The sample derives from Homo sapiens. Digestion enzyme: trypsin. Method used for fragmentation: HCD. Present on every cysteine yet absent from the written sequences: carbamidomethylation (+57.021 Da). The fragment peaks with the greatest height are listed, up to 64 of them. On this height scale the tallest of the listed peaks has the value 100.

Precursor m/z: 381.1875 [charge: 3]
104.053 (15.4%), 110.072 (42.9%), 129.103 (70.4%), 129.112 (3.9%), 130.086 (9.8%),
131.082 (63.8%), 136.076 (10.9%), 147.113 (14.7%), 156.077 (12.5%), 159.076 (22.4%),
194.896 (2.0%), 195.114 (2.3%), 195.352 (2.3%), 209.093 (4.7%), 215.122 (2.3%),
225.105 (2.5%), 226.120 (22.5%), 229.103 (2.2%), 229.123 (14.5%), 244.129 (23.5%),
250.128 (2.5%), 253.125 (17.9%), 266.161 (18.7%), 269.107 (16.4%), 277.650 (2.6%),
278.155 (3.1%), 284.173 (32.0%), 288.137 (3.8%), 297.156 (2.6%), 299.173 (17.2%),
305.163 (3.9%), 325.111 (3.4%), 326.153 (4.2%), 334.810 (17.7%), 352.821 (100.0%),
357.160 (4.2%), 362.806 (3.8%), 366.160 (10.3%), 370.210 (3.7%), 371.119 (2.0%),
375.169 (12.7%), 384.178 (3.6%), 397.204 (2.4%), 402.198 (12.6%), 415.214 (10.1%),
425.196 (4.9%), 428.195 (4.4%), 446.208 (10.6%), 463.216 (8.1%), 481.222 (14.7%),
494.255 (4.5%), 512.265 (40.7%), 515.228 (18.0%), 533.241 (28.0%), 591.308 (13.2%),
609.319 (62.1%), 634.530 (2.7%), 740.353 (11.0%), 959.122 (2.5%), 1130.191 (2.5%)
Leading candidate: SADKMPPMHK (firm, 99%)
PTMs: none; Calculated monoisotopic mass: 1140.5420 Da; Precursor mass error: -1.1 ppm; Species: Homo sapiens; Observed mass: 1140.541 Da
Peak labels:
104.053 → imm. M
110.072 → imm. H
129.103 → y(1)-H2O
130.086 → y(1)-NH3
131.082 → a(2)
147.113 → y(1)
159.076 → b(2)
195.114 → int(PP)
229.103 → int(MP)
244.129 → int(DK)
266.161 → y(2)-H2O
269.107 → int(MH)
284.173 → y(2)
305.163 → y(5)²⁺
326.153 → int(MPP)
366.160 → int(PMH)
375.169 → int(DKM)
397.204 → y(3)-H2O
402.198 → b(4)
415.214 → y(3)
446.208 → int(ADKM)
463.216 → int(PPMH)
494.255 → y(4)-H2O
512.265 → y(4)
515.228 → b(5)-H2O
533.241 → b(5)
609.319 → y(5)
740.353 → y(6)